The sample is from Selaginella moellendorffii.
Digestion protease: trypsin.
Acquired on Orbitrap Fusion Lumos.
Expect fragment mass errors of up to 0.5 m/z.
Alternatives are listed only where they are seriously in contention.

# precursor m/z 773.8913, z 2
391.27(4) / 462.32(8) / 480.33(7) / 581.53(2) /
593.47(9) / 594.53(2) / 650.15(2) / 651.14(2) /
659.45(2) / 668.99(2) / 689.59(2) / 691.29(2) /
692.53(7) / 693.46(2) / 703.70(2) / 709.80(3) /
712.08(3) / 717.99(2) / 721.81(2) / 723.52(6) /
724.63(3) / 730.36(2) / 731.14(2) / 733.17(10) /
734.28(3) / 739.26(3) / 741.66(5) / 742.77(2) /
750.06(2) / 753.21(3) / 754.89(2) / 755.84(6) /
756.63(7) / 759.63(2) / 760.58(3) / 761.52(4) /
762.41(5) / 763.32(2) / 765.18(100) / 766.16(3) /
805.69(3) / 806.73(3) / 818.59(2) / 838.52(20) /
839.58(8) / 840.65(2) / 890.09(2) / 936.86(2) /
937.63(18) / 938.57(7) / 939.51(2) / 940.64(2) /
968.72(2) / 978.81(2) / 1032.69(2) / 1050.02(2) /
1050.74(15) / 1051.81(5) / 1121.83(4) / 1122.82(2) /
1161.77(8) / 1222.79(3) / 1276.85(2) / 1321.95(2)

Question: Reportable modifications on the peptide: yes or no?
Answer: No, nothing to report.

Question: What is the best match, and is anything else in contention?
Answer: {"QPVTALVDGDADAFK": "secure, 99%"}

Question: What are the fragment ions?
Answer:
mz,ion
723.52,y7
838.52,y8
937.63,y9
1050.74,y10
1121.83,y11
1222.79,y12
1321.95,y13
462.32,y4-H2O
1032.69,y10-H2O
593.47,b6-NH3
692.53,b7-NH3
968.72,a10
765.18,precursor-H2O++
594.53,b6-NH3 isotope
693.46,b7-NH3 isotope
724.63,y7 isotope
839.58,y8 isotope
938.57,y9 isotope
1051.81,y10 isotope
1122.82,y11 isotope